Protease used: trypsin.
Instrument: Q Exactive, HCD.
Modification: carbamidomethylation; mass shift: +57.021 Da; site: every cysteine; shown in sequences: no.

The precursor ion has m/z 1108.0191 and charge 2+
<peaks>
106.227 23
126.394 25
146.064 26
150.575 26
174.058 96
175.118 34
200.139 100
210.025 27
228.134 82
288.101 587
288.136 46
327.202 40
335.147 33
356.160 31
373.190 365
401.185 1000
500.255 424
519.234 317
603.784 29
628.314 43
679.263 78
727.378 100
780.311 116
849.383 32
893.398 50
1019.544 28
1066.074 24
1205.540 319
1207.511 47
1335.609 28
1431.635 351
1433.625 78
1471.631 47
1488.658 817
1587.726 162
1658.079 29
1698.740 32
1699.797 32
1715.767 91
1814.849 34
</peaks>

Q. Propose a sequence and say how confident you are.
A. (+42.01)-MNIVQVGPEPSQITCPSCR (very strong, 99%)

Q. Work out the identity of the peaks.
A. 401.185 b3, 1488.658 y13, 288.101 b2, 500.255 b4, 373.190 a3, 1431.635 y12, 1205.540 y10, 519.234 y4, 1587.726 y14, 780.311 y6, 200.139 internal NI-CO, 727.378 b6, 174.058 b1, 1715.767 y15, 228.134 internal NI, 679.263 y5, 893.398 y7, 1471.631 y13-NH3, 628.314 b5, 327.202 internal NIV, 1814.849 y16, 175.118 y1, 335.147 y2, 849.383 y15-H2O^2, 146.064 a1

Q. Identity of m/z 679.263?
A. m/z: 679.263 | Ion: y5 | Description: the last 5 residues (CPSCR), charge 1+

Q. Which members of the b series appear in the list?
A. b1, b2, b3, b4, b5 and b6.

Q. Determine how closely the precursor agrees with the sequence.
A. +0.2 ppm, based on a calculated m/z of 1108.0188.